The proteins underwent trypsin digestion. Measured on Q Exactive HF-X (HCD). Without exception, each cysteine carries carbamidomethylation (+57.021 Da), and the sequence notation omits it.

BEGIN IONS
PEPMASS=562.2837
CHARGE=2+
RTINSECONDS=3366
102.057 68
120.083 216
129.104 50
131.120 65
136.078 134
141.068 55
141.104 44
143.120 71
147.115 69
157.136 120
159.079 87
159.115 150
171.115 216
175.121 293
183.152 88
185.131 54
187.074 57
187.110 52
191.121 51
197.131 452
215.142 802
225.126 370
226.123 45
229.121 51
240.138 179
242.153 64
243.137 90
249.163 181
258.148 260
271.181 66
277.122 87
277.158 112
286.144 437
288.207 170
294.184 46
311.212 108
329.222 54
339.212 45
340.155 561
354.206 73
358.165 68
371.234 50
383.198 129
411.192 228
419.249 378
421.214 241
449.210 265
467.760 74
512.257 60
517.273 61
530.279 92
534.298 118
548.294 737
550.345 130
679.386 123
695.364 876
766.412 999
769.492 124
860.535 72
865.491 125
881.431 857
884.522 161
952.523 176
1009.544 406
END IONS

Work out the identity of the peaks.
y1 +R = 175.121, y2 +L = 288.207, y3 +M = 419.249, y4 +E = 548.294, y5 +F = 695.364, y7 +DA = 881.431, b2 +EL = 243.137, b3 +D = 358.165, y2-17 = 271.181, y4-18 = 530.279, b2-18 = 225.126, b3-18 = 340.155, b4-18 = 411.192, a1 = 102.057, a2 = 215.142, int(DA-28) = 159.079, int(DA) = 187.074, int(LD) = 229.121, int(FE) = 277.122, immonium F = 120.083

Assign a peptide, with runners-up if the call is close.
ELDAFEMLR
Estimated probability: 99%
Could also be: none found

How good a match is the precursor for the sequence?
Referenced to the computed m/z of 562.2762, the error is +13.3 ppm.

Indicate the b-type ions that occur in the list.
b2 and b3.

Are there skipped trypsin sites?
None present.